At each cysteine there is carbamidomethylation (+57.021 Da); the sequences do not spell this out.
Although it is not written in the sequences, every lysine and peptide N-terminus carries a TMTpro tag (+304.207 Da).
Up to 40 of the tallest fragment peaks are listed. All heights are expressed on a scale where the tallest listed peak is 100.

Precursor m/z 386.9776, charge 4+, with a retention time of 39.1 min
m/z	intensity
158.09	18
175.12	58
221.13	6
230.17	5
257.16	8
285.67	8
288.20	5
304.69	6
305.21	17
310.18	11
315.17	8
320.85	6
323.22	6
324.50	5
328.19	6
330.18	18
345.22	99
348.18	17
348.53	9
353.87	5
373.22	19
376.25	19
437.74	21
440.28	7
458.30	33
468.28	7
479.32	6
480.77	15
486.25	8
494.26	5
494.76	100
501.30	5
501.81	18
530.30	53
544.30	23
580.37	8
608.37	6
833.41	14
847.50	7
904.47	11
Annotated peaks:
| m/z | ion |
|---|---|
| 175.12 | y_1 |
| 288.20 | y_2 |
| 345.22 | y_3 |
| 458.30 | y_4 |
| 304.69 | b_2 2+ |
| 373.22 | b_3 2+ |
| 437.74 | b_4 2+ |
| 494.76 | b_5 2+ |
| 330.18 | b_5 3+ |
| 544.30 | b_6 2+ |
| 158.09 | y_1-NH3 |
| 328.19 | y_3-NH3 |
| 486.25 | b_5-NH3 2+ |
| 305.21 | intact tag |
Call: FRHENVIGIR
Posterior probability: 0.99
Elemental formula: C63[13C]7H114N20[15N]2O17
Calculated mass: 1543.8908 Da
Share of listed intensity explained: 61%
Cleavages seen: 8 of 9

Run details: Species listed for the study: Homo sapiens and Bos taurus. Experimental condition: strain: Expi293; material: cell line tryptic peptides; treatment: Tris quench. Enzyme used for proteolysis: trypsin. The instrument in this experiment was Orbitrap Ascend; ions were fragmented by HCD.